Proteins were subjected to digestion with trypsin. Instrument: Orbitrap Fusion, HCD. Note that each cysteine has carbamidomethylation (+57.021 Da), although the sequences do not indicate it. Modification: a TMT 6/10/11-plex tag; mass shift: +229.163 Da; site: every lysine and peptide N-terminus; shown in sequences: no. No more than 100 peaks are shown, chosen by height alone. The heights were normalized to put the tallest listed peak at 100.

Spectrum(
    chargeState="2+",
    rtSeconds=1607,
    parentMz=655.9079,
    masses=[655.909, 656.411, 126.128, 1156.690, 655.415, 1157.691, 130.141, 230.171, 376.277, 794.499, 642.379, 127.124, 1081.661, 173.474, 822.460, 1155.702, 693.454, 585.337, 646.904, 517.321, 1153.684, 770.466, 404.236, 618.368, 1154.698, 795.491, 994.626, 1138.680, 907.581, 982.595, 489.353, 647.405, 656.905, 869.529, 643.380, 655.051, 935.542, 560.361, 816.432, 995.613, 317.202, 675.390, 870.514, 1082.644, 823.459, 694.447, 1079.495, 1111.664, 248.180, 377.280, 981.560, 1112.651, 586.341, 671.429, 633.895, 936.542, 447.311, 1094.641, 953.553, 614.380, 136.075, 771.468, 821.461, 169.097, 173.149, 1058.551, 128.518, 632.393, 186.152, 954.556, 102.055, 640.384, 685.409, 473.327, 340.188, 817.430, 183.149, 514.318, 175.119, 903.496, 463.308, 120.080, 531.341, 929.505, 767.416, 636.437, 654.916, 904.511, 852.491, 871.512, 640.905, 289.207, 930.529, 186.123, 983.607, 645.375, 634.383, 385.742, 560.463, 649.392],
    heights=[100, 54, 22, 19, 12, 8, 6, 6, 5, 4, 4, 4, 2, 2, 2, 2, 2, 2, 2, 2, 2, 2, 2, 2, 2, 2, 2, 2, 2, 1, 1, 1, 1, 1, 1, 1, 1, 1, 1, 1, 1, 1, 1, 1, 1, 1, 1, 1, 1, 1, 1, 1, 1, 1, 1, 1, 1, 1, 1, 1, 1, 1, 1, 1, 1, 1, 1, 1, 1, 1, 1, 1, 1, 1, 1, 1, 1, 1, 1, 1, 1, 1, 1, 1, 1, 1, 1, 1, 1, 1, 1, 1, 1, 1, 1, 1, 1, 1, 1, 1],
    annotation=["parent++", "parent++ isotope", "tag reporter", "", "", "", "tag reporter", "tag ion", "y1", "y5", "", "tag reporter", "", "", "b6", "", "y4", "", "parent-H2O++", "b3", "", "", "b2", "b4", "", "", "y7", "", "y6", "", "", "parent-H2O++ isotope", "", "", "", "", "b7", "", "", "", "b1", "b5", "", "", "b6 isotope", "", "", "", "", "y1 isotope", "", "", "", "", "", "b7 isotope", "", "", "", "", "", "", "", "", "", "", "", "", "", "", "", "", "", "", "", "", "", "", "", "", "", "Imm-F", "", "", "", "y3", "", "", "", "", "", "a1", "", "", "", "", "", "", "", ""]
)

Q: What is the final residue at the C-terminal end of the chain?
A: K, lysine.

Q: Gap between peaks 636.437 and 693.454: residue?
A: That is a gap of 57.017, so it matches glycine (G) (residue mass 57.021).

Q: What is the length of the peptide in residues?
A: Peptide length = 8 residues.

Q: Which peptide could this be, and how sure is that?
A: SSITGFLK (confident, 99%)

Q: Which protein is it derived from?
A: Cyanobacterial aminoacyl-tRNA synthetase CAAD domain-containing protein (CHLRE_12g550702v5, A8JHG4), residues 136 to 143.

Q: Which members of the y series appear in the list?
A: y1, y3, y4, y5, y6 and y7.

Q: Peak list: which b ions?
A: b1, b2, b3, b4, b5, b6 and b7.